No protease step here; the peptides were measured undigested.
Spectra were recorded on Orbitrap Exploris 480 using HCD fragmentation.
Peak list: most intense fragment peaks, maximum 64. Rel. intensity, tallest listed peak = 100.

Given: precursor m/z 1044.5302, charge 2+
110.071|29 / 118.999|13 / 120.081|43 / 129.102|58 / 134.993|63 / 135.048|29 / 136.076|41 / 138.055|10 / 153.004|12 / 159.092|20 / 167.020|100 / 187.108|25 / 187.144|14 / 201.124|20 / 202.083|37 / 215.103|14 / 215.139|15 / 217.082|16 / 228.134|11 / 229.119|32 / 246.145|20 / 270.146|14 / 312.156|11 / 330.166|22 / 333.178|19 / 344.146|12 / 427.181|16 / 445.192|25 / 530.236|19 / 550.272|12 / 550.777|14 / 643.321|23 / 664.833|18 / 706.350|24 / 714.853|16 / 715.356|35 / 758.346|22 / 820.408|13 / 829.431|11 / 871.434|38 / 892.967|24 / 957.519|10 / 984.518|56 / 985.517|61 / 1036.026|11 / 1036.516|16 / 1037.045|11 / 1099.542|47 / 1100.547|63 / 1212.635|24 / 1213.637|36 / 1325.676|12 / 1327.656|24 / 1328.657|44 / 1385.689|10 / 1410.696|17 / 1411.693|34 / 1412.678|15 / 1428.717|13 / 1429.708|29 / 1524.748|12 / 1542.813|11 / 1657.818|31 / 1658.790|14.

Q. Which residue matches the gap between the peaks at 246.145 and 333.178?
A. Peak-to-peak difference 87.033; matches serine (S), residue mass 87.032.

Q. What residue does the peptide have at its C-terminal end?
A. Leucine or isoleucine, i.e. L/I.

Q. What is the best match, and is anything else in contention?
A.
  TGFSHIDLIDLDTIDVSNL [99%]

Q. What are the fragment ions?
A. imm H (110.07) | imm F (120.08) | y2-H2O (228.13) | y2-NH3 (229.12) | y2 (246.15) | internal LDT-H2O (312.16) | internal LDT (330.17) | y3 (333.18) | internal DLD (344.15) | internal DLDT (445.19) | b5 (530.24) | b10++ (550.27) | b10++ M+1 (550.78) | b6 (643.32) | b13++ (714.85) | b7 (758.35) | b8 (871.43) | b9 (984.52) | b9 M+1 (985.52) | precursor-NH3++ (1036.03) | b10 (1099.54) | b10 M+1 (1100.55) | b11 (1212.64) | b11 M+1 (1213.64) | b12 (1327.66) | b13-H2O (1410.70) | b13 (1428.72)

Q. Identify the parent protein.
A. SUMO-activating enzyme subunit 2 (UBA2, Q9UBT2, Homo sapiens), residues 39 to 57.

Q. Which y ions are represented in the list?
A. y2 and y3.